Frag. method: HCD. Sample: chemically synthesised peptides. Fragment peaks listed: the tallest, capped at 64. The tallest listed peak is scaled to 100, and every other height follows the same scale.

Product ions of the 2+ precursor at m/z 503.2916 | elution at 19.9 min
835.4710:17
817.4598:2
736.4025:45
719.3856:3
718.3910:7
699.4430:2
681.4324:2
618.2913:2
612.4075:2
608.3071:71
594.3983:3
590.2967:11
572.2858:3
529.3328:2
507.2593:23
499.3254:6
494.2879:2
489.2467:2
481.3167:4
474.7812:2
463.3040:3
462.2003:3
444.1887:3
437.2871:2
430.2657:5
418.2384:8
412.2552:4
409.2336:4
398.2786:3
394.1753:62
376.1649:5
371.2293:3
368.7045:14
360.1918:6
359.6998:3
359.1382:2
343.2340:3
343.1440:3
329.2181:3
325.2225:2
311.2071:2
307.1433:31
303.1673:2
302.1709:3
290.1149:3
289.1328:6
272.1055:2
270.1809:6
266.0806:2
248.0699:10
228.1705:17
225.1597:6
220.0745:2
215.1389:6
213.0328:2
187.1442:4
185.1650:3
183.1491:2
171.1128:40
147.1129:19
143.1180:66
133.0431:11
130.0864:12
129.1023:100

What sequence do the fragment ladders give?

Neutral precursor mass: 1004.569 Da, from m/z 503.2916 at charge 2+.

Series: y; read from: C-terminus; start: water plus a proton (19.018):
y1 147.1129: +128.0951 = K
y2 307.1433: +160.0304 = C(+57.02)
y3 394.1753: +87.0320 = S
y4 507.2593: +113.0840 = L/I
y5 608.3071: +101.0478 = T
y6 736.4025: +128.0954 = K
y7 835.4710: +99.0685 = V
From: last y ion; to: whole peptide (MH+); difference: 170.10 = tentatively A + V, or G + L/I, order unknown

Beginning at a proton (1.007), read the b ions from the N-terminus:
b2 171.1128: +170.1055 = tentatively A + V, or G + L/I, order unknown
b3 270.1809: +99.0681 = V
b4 398.2786: +128.0977 = K
b5 499.3254: +101.0468 = T
b6 612.4075: +113.0821 = L/I
b7 699.4430: +87.0355 = S
The whole peptide (MH+ - H2O) lies 288.12 above the last b ion, matching tentatively C(+57.02) + K, order unknown

These singly charged ions give only part of the sequence: [gap 170.1055]VKTLSC(cam)K. Mass does not tell L from I, so L stands for either.

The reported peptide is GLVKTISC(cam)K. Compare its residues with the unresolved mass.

GL accounts for the 170.1055 gap (calc. 170.106).
Peptide mass: 1004.569 Da (calculated).

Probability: 0.99
Labelled peaks: 129.1023: y1-H2O, 608.3071: y5, 143.1180: a2, 394.1753: y3, 736.4025: y6, 171.1128: b2, 307.1433: y2, 507.2593: y4, 147.1129: y1, 835.4710: y7, 228.1705: internal-VK, 368.7045: y6²⁺, 130.0864: y1-NH3, 590.2967: y5-H2O, 133.0431: imm. C(cam), 248.0699: internal-SC(cam), 418.2384: y7²⁺, 718.3910: y6-H2O, 270.1809: b3, 499.3254: b5, 360.1918: y6-NH3²⁺, 289.1328: y2-H2O, 215.1389: internal-TI, 376.1649: y3-H2O, 430.2657: internal-KTIS, 409.2336: y7-H2O²⁺, 481.3167: b5-H2O, 187.1442: internal-TI-CO, 290.1149: y2-NH3, 594.3983: b6-H2O, 343.2340: internal-KTI, 398.2786: b4, 302.1709: internal-TIS, 462.2003: internal-TISC(cam), 359.6998: y6-H2O²⁺, 329.2181: internal-VKT, 612.4075: b6, 699.4430: b7, 494.2879: p-H2O²⁺, 220.0745: internal-SC(cam)-CO, 817.4598: y7-H2O, 681.4324: b7-H2O, 489.2467: y4-H2O, 311.2071: internal-VKT-H2O, 325.2225: internal-KTI-H2O, 474.7812: y8²⁺